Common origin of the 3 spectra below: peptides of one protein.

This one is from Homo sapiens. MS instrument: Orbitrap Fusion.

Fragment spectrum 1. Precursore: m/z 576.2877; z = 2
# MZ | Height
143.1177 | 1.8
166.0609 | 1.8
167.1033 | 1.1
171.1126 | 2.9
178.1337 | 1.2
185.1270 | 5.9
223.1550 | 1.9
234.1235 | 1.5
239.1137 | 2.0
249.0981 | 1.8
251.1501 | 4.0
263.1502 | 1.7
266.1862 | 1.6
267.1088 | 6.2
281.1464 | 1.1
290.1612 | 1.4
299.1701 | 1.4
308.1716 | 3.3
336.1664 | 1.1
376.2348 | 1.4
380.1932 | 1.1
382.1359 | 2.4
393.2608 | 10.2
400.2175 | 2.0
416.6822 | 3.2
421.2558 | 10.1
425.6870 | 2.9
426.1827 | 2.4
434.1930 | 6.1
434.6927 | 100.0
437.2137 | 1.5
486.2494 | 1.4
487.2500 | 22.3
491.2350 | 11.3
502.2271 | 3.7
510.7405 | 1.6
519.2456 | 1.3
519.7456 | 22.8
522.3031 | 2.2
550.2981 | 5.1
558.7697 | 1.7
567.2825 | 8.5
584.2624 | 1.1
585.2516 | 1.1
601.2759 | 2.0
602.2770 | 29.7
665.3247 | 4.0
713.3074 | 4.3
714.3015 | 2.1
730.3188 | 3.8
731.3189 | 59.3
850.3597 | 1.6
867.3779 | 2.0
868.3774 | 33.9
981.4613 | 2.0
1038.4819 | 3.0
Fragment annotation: 185.1270 (y(1)+ +R(+10.01)), 299.1701 (y(2)+ +N), 400.2175 (y(3)+ +T), 487.2500 (y(4)+ +S), 602.2770 (y(5)+ +D), 731.3189 (y(6)+ +E), 868.3774 (y(7)+ +H), 434.6927 (y(7)++), 981.4613 (y(8)+ +I), 491.2350 (y(8)++), 1038.4819 (y(9)+ +G), 519.7456 (y(9)++), 171.1126 (b(2)+ +LG), 421.2558 (b(4)+ +IH), 550.2981 (b(5)+ +E), 665.3247 (b(6)+ +D), 584.2624 (y(5)-H2O+), 585.2516 (y(5)-NH3+), 713.3074 (y(6)-H2O+), 850.3597 (y(7)-H2O+), 425.6870 (y(7)-H2O++), 426.1827 (y(7)-NH3++), 510.7405 (y(9)-H2O++), 266.1862 (b(3)-H2O+), 143.1177 (a(2)+), 393.2608 (a(4)+), 522.3031 (a(5)+), 567.2825 (p-H2O++), 223.1550 (int. IH-CO), 239.1137 (int. HE-CO), 249.0981 (int. HE-H2O), 251.1501 (int. IH), 267.1088 (int. HE), 308.1716 (int. GIH), 380.1932 (int. IHE), 382.1359 (int. HED), 437.2137 (int. GIHE), 714.3015 (y(6)-H2O+ iso1)
Match: LGIHEDSTNR(+10.01) (confidence 99%)

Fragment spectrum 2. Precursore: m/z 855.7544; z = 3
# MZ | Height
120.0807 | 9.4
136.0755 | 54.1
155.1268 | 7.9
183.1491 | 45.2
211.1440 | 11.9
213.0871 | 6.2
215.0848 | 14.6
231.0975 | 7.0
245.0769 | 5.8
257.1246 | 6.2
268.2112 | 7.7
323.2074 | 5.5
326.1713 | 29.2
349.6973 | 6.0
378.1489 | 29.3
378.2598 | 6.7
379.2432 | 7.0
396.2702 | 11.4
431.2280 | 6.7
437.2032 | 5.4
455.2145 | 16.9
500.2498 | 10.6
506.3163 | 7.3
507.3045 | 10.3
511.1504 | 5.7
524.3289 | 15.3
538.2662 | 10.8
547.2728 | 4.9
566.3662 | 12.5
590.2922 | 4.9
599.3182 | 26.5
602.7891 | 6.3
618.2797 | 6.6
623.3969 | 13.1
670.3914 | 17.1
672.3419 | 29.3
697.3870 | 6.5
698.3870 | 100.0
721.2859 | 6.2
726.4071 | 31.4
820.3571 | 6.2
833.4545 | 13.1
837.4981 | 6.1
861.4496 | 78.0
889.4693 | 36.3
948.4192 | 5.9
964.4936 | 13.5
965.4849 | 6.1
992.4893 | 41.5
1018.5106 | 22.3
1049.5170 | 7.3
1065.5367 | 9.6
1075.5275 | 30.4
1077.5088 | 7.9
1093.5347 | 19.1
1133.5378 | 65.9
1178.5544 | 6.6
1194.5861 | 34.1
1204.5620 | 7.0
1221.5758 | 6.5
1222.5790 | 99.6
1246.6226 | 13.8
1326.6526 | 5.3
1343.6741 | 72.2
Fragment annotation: 155.1268 (y(1)+ +K(+8.01)), 268.2112 (y(2)+ +L), 396.2702 (y(3)+ +Q), 524.3289 (y(4)+ +Q), 623.3969 (y(5)+ +V), 726.4071 (y(6)+ +C), 889.4693 (y(7)+ +Y), 1018.5106 (y(8)+ +E), 1133.5378 (y(9)+ +D), 1246.6226 (y(10)+ +I), 1343.6741 (y(11)+ +P), 672.3419 (y(11)++), 500.2498 (b(4)+), 599.3182 (b(5)+ +V), 698.3870 (b(6)+ +V), 349.6973 (b(6)++), 861.4496 (b(7)+ +Y), 431.2280 (b(7)++), 992.4893 (b(8)+ +M), 1093.5347 (b(9)+ +T), 547.2728 (b(9)++), 1222.5790 (b(10)+ +E), 378.2598 (y(3)-H2O+), 379.2432 (y(3)-NH3+), 506.3163 (y(4)-H2O+), 507.3045 (y(4)-NH3+), 1326.6526 (y(11)-NH3+), 1075.5275 (b(9)-H2O+), 538.2662 (b(9)-H2O++), 1204.5620 (b(10)-H2O+), 602.7891 (b(10)-H2O++), 670.3914 (a(6)+), 833.4545 (a(7)+), 964.4936 (a(8)+), 1065.5367 (a(9)+), 1194.5861 (a(10)+), 183.1491 (int. PI-CO), 211.1440 (int. PI), 213.0871 (int. TE-H2O), 231.0975 (int. TE), 245.0769 (int. DE), 257.1246 (int. QQ), 326.1713 (int. PID), 455.2145 (int. EPID), 511.1504 (int. DEYC), 618.2797 (int. PIDEY), 721.2859 (int. PIDEYC), 120.0807 (imm(F)), 136.0755 (imm(Y)), 965.4849 (a(8)+ iso1)
Match: R(+10.01)GFEVVYMTEPIDEYCVQQLK(+8.01) (confidence 99%)

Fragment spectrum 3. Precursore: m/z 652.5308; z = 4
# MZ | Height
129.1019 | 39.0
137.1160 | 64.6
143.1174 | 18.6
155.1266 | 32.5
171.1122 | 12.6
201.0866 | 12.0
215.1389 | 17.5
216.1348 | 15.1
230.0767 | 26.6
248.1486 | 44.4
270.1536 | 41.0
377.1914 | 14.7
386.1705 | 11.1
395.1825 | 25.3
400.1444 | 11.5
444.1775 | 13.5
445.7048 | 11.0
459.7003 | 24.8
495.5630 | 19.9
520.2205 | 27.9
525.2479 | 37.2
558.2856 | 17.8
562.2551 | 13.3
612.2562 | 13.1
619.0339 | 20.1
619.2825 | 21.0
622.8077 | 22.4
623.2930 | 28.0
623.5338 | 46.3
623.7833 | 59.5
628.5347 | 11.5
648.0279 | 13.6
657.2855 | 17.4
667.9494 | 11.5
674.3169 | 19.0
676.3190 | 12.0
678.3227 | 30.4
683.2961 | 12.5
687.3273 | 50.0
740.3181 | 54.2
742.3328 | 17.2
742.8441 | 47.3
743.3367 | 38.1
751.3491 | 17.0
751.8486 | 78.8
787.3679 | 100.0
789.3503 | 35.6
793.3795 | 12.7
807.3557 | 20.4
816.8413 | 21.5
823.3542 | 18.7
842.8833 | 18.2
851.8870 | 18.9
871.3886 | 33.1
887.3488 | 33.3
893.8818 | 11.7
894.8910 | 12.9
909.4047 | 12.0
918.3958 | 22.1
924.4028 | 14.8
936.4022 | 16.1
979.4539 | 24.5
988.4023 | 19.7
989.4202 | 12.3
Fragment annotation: 155.1266 (y(1)+ +K(+8.01)), 270.1536 (y(2)+ +D), 657.2855 (y(5)+ +EEE), 979.4539 (y(8)+ +GEK(+8.01)), 558.2856 (y(9)++ +K(+8.01)), 622.8077 (y(10)++ +E), 687.3273 (y(11)++ +E), 751.8486 (y(12)++ +E), 787.3679 (y(13)++ +A), 525.2479 (y(13)+++), 851.8870 (y(14)++ +E), 909.4047 (y(15)++ +D), 137.1160 (y(1)-H2O+), 678.3227 (y(11)-H2O++), 742.8441 (y(12)-H2O++), 743.3367 (y(12)-NH3++), 842.8833 (y(14)-H2O++), 248.1486 (b(2)-H2O+), 377.1914 (b(3)-H2O+), 807.3557 (b(7)-H3PO4+), 936.4022 (b(8)-H3PO4+), 648.0279 (p-H2O++++), 201.0866 (int. EA)
Match: EK(+8.01)EIS(+79.97)DDEAEEEK(+8.01)GEK(+8.01)EEEDK(+8.01) (confidence 99%)

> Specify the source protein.
Heat shock protein HSP 90-beta (HSP90AB1, P08238).

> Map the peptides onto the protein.
EKEISDDEAEEEKGEKEEEDK (222-242), LGIHEDSTNR (439-448), RGFEVVYMTEPIDEYCVQQLK (506-526).

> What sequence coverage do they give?
Covered: 52 of 724 residues = 7%.